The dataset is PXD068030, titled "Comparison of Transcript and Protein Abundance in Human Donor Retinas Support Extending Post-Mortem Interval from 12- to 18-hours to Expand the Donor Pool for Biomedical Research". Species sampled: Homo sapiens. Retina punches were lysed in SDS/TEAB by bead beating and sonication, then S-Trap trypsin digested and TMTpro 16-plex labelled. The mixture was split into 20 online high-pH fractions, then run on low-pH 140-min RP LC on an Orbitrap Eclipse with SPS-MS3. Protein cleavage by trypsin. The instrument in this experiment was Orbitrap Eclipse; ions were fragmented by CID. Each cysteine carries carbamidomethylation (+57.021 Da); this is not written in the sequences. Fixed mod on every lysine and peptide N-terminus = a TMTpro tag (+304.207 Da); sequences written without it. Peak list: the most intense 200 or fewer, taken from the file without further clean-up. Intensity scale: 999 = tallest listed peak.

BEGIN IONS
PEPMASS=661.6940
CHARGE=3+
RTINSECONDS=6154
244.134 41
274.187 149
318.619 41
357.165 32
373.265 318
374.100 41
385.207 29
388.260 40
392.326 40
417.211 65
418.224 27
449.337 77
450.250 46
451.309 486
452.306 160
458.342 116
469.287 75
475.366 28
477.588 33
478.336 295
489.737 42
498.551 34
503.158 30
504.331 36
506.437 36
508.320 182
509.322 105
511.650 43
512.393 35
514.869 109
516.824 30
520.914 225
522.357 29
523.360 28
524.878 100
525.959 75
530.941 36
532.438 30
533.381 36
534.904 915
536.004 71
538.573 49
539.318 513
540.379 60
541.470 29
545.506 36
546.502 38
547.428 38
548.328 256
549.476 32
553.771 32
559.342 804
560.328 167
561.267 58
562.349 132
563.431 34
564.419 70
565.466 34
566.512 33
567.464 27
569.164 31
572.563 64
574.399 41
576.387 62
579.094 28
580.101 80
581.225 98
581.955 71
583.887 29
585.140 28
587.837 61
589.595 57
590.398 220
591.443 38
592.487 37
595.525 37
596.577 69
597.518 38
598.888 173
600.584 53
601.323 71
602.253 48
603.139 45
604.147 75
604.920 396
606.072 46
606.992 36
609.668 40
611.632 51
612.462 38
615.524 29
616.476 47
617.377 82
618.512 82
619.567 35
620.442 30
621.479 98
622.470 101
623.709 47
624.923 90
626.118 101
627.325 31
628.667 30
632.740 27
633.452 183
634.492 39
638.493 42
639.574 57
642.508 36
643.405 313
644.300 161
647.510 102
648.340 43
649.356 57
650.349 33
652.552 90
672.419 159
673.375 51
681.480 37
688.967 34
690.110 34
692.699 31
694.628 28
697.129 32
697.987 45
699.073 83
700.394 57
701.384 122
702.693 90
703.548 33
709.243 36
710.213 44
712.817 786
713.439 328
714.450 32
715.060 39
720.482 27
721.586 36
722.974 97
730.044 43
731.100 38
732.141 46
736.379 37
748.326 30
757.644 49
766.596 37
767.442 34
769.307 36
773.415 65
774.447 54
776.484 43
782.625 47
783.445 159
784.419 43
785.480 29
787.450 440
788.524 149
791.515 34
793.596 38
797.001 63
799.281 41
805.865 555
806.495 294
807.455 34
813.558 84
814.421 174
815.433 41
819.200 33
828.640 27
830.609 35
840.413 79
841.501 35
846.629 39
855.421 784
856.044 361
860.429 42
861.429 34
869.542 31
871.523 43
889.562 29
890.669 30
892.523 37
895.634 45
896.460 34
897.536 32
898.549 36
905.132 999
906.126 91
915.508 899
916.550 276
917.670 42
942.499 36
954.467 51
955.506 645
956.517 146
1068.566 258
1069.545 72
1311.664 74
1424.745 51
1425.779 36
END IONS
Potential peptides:
1. FSPFGDIQDIWVVR, 99%
Bonds covered: 9 of 13
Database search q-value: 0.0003
Protein match: RNA-binding protein 45 (RBM45, Q8IUH3)
Location: 45-58
Organism: Homo sapiens
Observed mass: 1982.060 Da
Stretches of unproven order: F1-S2, P3-F4, G5-D6, V13-R14
Interpreted peaks:
* 274.187 = y2
* 373.265 = y3
* 539.318 = b2
* 559.342 = y4
* 672.419 = y5
* 783.445 = b4
* 787.450 = y6
* 915.508 = y7
* 955.506 = b6
* 956.517 = b6 M+1
* 1068.566 = b7
* 1311.664 = b9
* 1424.745 = b10